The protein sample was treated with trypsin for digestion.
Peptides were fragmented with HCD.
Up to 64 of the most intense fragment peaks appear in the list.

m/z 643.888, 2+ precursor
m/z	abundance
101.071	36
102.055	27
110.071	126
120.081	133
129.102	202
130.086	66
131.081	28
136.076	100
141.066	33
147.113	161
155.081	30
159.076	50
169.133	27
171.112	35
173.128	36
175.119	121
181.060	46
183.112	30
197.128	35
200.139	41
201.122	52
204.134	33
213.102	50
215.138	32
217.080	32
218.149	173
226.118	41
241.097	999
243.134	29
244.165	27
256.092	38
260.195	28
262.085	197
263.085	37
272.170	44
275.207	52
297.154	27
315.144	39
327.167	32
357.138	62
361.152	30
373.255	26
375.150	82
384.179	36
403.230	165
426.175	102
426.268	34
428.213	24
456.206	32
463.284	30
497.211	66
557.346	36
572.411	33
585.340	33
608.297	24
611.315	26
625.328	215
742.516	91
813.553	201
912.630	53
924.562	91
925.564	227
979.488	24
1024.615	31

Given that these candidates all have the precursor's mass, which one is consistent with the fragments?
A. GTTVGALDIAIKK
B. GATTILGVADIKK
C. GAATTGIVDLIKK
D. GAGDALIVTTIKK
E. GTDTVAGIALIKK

Chosen: E (GTDTVAGIALIKK). b and y ion matches: 4 for A, 2 for B, 2 for C, 2 for D and 7 for E.

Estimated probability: 0.99
Interpreted peaks:
m/z 129.102: y(1)-H2O
m/z 130.086: y(1)-NH3
m/z 131.081: a(2)
m/z 141.066: b(2)-H2O
m/z 147.113: y(1)
m/z 159.076: b(2)
m/z 256.092: b(3)-H2O
m/z 275.207: y(2)
m/z 357.138: b(4)-H2O
m/z 375.150: b(4)
m/z 456.206: b(5)-H2O
m/z 572.411: y(5)
m/z 742.516: y(7)
m/z 813.553: y(8)